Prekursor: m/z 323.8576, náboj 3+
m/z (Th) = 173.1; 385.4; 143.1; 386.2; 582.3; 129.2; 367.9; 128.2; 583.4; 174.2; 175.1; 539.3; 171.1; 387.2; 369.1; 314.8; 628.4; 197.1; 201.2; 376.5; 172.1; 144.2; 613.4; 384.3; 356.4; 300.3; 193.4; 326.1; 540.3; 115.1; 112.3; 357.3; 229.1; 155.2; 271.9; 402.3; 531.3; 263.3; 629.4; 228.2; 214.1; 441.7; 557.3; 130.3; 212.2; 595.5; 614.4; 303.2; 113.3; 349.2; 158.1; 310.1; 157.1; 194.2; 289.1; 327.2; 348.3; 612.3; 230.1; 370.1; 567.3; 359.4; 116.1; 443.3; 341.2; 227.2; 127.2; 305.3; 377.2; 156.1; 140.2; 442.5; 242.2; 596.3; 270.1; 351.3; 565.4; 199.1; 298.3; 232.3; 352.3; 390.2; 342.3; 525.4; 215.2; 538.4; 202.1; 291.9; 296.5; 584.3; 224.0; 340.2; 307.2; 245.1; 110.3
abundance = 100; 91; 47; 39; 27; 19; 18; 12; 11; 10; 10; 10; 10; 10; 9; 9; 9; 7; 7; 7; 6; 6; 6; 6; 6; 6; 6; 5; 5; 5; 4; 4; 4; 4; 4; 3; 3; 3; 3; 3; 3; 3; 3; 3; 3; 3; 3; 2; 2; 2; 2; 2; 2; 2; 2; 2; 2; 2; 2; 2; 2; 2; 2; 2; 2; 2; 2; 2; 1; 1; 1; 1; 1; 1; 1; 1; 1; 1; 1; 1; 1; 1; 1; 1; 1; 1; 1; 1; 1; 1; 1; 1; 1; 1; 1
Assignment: SIGLGRPGGR (very high)
Mods: none
Elemental formula: C40H72N16O12
Error: -0.6 ppm
Protein: MucR family transcriptional regulator (BK022_02285, A0A1S1PA01)
Protein's organism: Methylorubrum extorquens
Stretches of unproven order: S1-I2, G3-P7, G8-R10
Fragment annotation: 173.1 -> a2 | 385.4 -> y8++ | 582.3 -> y6-NH3 | 583.4 -> y6-NH3 iso1 | 289.1 -> y3

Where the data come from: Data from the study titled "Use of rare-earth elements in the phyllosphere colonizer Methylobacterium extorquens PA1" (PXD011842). Organism of origin: Methylorubrum extorquens PA1. Cells lysed in 8 M urea by sonication, reduced with TCEP, alkylated with iodoacetamide, trypsin-digested, C18-desalted; nanoLC on a 50 cm EASY-Spray C18 column, Orbitrap Fusion DDA top-speed with HCD and ion-trap MS2. Recorded for this sample: strain: PA1; material: bacterial cells; setting: in planta (Arabidopsis thaliana phyllosphere). Peptides were generated by digestion with trypsin. Instrument: Orbitrap Fusion (fragmentation by HCD). Fragment tolerance: 0.5 m/z.